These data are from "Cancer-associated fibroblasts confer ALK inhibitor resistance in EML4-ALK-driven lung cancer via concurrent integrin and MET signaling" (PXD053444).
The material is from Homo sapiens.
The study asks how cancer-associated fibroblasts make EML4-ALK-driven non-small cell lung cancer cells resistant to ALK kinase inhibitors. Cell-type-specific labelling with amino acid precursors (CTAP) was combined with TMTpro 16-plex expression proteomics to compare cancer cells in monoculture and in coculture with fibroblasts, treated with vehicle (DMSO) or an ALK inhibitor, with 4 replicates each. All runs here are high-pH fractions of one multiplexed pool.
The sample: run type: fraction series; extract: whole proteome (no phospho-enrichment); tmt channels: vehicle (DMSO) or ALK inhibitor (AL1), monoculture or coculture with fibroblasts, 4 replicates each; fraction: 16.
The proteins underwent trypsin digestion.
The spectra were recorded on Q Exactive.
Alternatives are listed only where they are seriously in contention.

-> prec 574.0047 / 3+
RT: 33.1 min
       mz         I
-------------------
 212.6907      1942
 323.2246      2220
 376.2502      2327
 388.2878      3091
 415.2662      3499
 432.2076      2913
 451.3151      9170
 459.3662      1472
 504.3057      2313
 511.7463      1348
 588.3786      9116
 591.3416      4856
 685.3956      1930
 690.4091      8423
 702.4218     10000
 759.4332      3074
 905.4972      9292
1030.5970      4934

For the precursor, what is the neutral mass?
The m/z less the proton mass (1.00728), all multiplied by 3, is 1718.992 Da.

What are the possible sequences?
1. (+304.21)-AQSVSQINHK(+304.21)	secure, 99%

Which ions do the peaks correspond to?
b1 376.2502; y1 451.3151; b2 504.3057; y2 588.3786; b3 591.3416; y3-NH3 685.3956; b4 690.4091; y3 702.4218; b5-H2O 759.4332; b6 905.4972; y6 1030.5970

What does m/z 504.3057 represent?
The ion observed at m/z 504.3057 is b2. It represents the first 2 residues (AQ), charge 1+.

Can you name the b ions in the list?
b1, b2, b3, b4 and b6.

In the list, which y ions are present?
y1, y2, y3 and y6.

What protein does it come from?
Golgi-associated PDZ and coiled-coil motif-containing protein (GOPC, Q9HD26), residues 84 to 93.